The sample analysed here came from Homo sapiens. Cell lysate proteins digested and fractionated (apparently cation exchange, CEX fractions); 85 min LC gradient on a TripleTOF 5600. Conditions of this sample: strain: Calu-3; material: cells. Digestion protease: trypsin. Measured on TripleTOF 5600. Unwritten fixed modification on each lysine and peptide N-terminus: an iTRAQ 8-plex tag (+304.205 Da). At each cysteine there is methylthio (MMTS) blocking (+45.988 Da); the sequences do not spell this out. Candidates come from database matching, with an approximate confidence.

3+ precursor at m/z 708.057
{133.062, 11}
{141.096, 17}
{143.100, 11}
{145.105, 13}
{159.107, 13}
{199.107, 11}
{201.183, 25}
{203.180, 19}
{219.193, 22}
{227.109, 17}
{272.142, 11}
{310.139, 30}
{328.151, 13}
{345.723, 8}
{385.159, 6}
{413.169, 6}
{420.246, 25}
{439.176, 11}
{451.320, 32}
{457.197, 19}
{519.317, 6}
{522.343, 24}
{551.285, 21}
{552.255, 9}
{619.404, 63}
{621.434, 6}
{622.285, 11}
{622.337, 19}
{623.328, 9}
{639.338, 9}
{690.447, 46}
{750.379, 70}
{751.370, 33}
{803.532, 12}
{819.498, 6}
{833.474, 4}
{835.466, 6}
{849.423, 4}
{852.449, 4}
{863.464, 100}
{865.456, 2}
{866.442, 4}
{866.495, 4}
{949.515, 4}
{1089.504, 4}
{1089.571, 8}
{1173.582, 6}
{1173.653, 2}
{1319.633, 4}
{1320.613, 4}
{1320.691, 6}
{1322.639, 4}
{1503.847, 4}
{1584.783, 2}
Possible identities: {"DMAQLPETEIAPAK": "99%"}
Chemical formula: C79[13C]14H156N22[15N]2O29S
Explained intensity: 55%
Bond coverage: 9 of 13
From protein: Microtubule-associated protein 4 (MAP4, P27816)
Organism: Homo sapiens
Measured neutral mass: 2121.149 Da
Fragment matches: 310.14: int(PET-H2O), 328.15: int(PET), 345.72: y4++, 420.25: b1, 451.32: y1, 457.20: int(PETE), 551.29: b2, 619.40: y3, 690.45: y4, 750.38: b4, 803.53: y5, 835.47: a5, 863.46: b5, 1089.57: b7, 1173.58: b8-NH3, 1319.63: b9